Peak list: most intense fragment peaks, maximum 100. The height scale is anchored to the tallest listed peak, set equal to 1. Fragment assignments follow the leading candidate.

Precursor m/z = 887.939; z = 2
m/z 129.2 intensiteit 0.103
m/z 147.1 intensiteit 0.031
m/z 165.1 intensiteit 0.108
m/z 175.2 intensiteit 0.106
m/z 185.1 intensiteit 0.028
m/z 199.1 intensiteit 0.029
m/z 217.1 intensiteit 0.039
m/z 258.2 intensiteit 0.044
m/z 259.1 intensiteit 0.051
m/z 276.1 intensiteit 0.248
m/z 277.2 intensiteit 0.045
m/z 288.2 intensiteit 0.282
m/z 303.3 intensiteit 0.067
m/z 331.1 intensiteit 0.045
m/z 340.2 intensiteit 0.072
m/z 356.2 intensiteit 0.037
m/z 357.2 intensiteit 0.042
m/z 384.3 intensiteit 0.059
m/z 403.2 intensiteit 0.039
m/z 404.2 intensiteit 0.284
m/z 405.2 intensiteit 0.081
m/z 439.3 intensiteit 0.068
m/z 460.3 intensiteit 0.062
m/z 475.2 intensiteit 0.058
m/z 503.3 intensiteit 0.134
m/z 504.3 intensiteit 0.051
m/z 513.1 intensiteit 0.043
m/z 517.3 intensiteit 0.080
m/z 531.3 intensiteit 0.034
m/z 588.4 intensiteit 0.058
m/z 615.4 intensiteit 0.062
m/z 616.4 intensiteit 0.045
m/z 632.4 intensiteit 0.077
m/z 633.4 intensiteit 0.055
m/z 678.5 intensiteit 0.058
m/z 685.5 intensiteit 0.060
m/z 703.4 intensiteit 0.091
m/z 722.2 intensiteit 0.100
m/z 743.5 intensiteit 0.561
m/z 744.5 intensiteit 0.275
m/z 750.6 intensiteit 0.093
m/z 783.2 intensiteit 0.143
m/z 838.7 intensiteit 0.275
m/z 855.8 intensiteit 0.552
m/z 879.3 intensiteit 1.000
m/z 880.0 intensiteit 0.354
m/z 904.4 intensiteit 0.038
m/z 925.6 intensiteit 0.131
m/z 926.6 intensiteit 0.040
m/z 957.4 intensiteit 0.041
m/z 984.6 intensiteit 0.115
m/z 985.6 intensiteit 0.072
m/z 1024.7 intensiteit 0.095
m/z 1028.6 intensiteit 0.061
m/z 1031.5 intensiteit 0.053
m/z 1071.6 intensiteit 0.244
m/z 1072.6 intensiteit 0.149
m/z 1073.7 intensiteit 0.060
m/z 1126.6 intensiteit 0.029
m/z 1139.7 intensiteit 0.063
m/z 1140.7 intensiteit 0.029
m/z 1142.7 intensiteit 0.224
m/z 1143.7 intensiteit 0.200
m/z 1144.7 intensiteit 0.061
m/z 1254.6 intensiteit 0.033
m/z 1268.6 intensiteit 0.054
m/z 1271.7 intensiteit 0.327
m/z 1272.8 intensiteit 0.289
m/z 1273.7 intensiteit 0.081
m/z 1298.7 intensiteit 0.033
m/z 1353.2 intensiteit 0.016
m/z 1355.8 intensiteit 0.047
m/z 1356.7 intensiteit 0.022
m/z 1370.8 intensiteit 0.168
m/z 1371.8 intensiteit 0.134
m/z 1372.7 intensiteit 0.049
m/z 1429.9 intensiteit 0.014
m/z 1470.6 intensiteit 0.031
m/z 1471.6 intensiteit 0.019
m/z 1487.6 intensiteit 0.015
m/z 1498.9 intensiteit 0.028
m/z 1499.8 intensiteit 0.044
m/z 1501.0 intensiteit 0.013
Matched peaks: [(175.2, "y1 +R"), (288.2, "y2 +L"), (460.3, "y4 +GD"), (588.4, "y5 +K"), (925.6, "y8 +ISH"), (1024.7, "y9 +V"), (1139.7, "y10 +D"), (1268.6, "y11 +E"), (1487.6, "b14"), (1298.7, "b12-NH3"), (1470.6, "b14-NH3"), (879.3, "precursor-H2O++"), (926.6, "y8 13C"), (1140.7, "y10 13C"), (1471.6, "b14-NH3 13C")]
Candidate sequences: {"QGSFSEDVISHKGDLR": "98%"}
Calculated monoisotopic mass: 1773.8646 Da
Bond coverage: 8 of 15
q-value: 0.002
Observed mass: 1773.863 Da
Order not shown by the fragments: Q1-S5, I9-H11, G13-D14

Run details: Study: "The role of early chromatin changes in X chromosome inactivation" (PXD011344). The sample originates from Mus musculus. Conditions of this sample: strain: TX1072 female embryonic stem cell line or derived clone; material: embryonic stem cell nuclear extract; extract: anti-FLAG immunoprecipitation, on-bead digest. The protease used was trypsin. Instrument: Orbitrap Fusion, HCD. MS2 resolution: low (0.5 m/z tolerance).